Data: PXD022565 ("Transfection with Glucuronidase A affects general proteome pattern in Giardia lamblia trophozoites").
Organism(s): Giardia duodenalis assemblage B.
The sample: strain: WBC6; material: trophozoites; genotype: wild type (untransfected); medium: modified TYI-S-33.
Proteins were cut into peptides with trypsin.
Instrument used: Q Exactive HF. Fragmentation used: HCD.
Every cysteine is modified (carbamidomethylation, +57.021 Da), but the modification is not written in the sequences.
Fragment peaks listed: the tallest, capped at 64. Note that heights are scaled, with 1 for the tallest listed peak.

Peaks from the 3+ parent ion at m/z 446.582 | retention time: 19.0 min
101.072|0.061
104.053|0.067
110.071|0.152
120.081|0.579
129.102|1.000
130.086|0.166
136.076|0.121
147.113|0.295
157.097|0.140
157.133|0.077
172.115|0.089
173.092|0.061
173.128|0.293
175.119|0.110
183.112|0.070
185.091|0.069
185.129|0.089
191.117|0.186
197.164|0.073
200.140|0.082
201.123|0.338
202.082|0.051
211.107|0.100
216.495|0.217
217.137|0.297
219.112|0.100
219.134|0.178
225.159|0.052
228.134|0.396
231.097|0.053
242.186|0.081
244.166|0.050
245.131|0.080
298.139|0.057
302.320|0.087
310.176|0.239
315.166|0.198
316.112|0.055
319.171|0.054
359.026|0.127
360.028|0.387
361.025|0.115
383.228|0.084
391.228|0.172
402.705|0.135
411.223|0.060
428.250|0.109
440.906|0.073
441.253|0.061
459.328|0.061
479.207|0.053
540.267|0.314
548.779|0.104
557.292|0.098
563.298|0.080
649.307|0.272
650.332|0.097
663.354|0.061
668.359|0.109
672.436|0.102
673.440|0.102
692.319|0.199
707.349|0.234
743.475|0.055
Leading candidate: KLAEDLKTEYK
Est. probability: 98%
PTMs: none
Formula: C60H100N14O20
Monoisotopic mass: 1336.7238 Da
Backbone bonds with an ion: 6 of 10
Order not shown by the fragments: K1-L2, A3-D5, T8-E9
Peak annotations:
- 129.10: y1-H2O
- 540.27: y4
- 147.11: y1
- 310.18: y2
- 391.23: y6^2
- 130.09: y1-NH3
- 136.08: imm(Y)
- 668.36: y5
- 548.78: y9^2
- 211.11: y3-H2O^2
- 557.29: b5
- 242.19: b2
- 440.91: prec-NH3^3
- 441.25: b8-H2O^2
- 316.11: int AED
- 225.16: b2-NH3
Probably co-isolated: SPGSMLGSR (2+), giving y1 175.12, b2 185.09, y3 319.17, y5 563.30, y6 650.33, y7 707.35